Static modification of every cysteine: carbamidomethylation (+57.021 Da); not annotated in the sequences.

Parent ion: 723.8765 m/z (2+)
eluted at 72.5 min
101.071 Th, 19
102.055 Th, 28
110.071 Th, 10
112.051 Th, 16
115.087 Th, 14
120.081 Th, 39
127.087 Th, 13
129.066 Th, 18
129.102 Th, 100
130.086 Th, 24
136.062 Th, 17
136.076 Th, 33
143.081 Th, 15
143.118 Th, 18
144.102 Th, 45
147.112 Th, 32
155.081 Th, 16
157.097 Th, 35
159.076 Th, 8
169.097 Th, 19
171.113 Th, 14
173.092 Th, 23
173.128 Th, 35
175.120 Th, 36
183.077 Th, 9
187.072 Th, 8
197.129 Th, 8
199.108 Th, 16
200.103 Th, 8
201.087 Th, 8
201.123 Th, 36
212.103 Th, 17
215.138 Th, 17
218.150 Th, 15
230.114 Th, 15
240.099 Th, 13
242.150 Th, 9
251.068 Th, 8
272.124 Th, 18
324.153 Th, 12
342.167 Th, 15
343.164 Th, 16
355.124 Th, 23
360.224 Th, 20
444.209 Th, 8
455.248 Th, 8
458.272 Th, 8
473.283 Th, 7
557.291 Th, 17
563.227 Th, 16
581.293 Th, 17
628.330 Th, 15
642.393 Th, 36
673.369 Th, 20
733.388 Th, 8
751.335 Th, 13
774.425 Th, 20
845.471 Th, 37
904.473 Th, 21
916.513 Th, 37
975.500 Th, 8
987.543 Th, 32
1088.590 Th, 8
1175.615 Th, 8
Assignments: 129.102 = a2 | 916.513 = y10 | 845.471 = y9 | 201.123 = y2-NH3 | 157.097 = b2 | 147.112 = y1 | 987.543 = y11 | 102.055 = Imm-E | 130.086 = y1-NH3 | 360.224 = y4 | 272.124 = b3 | 218.150 = y2 | 1175.615 = y13 | 1088.590 = y12
Putative peptide: GVDSTAAATEALAAAK (confidence 99%)
Monoisotopic mass: 1445.7362 Da
Intensity explained: 34%
Bond coverage: 9 of 15
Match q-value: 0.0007
Organism: Chlorella vulgaris
Measured neutral mass: 1445.738 Da
Order taken from the database: G1-V2, A8-L12

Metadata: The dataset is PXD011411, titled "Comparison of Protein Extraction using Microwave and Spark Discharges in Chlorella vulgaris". Material from Chlorella vulgaris was analysed. Sample conditions: material: whole cells; treatment: spark discharge; extract: pellet; time: directly processed. For digestion, trypsin was used. Instrument: Q Exactive, HCD.